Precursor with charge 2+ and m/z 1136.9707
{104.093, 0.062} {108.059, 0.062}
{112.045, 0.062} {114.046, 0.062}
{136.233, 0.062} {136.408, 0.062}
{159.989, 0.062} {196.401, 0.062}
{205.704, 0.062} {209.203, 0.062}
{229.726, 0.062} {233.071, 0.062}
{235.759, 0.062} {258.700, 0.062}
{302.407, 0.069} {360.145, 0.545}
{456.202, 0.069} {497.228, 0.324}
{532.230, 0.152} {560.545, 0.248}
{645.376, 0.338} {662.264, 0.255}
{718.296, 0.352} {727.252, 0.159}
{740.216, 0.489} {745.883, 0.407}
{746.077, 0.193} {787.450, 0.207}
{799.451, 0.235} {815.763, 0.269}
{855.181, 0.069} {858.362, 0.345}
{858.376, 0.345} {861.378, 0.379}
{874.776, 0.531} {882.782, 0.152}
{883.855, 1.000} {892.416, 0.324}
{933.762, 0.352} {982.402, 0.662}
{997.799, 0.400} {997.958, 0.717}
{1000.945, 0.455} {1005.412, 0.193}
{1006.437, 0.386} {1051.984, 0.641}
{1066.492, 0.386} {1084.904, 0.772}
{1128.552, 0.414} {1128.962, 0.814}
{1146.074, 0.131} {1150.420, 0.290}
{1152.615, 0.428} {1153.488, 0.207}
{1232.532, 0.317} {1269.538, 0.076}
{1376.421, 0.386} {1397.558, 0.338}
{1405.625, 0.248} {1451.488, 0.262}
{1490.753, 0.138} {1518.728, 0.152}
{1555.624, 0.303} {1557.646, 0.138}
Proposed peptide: not identified
Precursor neutral mass: 2271.927 Da

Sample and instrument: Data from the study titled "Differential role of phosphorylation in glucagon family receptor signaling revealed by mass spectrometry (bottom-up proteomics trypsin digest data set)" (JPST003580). Taxon: Homo sapiens. Proteins were subjected to digestion with trypsin.